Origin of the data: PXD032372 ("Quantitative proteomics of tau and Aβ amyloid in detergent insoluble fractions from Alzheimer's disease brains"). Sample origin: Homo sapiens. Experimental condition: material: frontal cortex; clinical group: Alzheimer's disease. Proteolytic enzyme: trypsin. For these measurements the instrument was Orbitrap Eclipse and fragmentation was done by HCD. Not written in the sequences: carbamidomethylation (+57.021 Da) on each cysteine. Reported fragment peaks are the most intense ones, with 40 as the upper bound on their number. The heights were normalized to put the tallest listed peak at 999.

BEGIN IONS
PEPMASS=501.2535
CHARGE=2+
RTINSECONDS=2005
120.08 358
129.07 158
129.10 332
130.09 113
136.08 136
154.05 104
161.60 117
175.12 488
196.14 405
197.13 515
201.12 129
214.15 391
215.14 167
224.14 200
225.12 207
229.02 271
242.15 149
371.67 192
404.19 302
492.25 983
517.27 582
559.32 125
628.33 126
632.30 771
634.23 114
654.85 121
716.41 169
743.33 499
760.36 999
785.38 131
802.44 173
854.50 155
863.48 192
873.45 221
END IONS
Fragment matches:
175.12 → y1
404.19 → y3
517.27 → y4
632.30 → y5
760.36 → y6
873.45 → y7
242.15 → b2
743.33 → y6-NH3
371.67 → y6-H2O²⁺
224.14 → b2-H2O
225.12 → b2-NH3
214.15 → a2
492.25 → precursor-H2O²⁺
Best match: QLQDLNDR (confident)
PTMs: none | Elemental formula: C40H68N14O16 | Theoretical neutral mass: 1000.4938 Da | Precursor mass error: -1.3 ppm | Backbone bonds with an ion: 6 of 7 | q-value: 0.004 | From protein: Neurofilament light polypeptide (NEFL, P07196) | Position in protein: 93-100 | Observed mass: 1000.492 Da | Order taken from the database: N6-D7